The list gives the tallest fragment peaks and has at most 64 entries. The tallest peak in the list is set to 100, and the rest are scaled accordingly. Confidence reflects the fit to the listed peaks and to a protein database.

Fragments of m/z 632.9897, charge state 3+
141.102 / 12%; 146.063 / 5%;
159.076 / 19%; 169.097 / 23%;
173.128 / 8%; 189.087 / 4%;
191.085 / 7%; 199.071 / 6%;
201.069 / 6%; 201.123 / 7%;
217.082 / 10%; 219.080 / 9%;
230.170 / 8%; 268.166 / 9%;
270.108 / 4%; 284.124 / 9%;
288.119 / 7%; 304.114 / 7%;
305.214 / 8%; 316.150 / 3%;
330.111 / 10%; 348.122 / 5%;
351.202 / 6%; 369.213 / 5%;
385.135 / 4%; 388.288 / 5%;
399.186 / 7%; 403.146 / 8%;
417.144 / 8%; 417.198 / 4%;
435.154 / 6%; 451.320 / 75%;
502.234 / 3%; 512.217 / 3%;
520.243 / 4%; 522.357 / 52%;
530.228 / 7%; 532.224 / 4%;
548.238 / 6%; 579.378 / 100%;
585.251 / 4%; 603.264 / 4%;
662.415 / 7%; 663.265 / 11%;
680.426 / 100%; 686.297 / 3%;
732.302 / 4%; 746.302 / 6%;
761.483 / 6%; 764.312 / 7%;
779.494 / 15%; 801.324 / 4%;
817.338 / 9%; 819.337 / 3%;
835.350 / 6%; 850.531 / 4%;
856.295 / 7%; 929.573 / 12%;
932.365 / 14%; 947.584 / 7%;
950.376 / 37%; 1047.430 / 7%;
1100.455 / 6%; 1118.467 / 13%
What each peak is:
451.32,y1
522.36,y2
579.38,y3
680.43,y4
779.49,y5
850.53,y6
947.58,y7
219.08,b2
348.12,b3
435.15,b4
548.24,b5
663.27,b6
764.31,b7
835.35,b8
950.38,b9
1047.43,b10
1118.47,b11
662.42,y4-H2O
761.48,y5-H2O
929.57,y7-H2O
201.07,b2-H2O
330.11,b3-H2O
417.14,b4-H2O
530.23,b5-H2O
746.30,b7-H2O
817.34,b8-H2O
932.37,b9-H2O
1100.46,b11-H2O
191.09,a2
520.24,a5
141.10,int(PA-CO)
159.08,int(TG)
169.10,int(PA)
173.13,int(SL-CO)
189.09,int(SE-CO)
199.07,int(SE-H2O)
201.12,int(SL)
217.08,int(SE)
268.17,int(PAV)
270.11,int(DTA-H2O)
284.12,int(ADP)
288.12,int(DTA)
304.11,int(SES)
316.15,int(SLD)
369.21,int(PAVT)
403.15,int(DTAD)
417.20,int(SESL)
305.21,intact tag
Leading candidate: MSESLDTADPAVTGAK(+304.21) (prob. 99%)
Modifications: a TMTpro tag on K16
Mass error: +0.1 ppm
Intensity explained: 90%
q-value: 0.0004

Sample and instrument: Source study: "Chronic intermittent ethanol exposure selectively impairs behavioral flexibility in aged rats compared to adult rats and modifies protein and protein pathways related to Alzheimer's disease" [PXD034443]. The biological material was derived from Rattus norvegicus. The sample: material: hippocampus; time: young adult (8 weeks old at start); tmt mix: ethanol gavage and water gavage rats; fraction: 7. The proteins had been digested by trypsin. For these measurements the instrument was Q Exactive HF.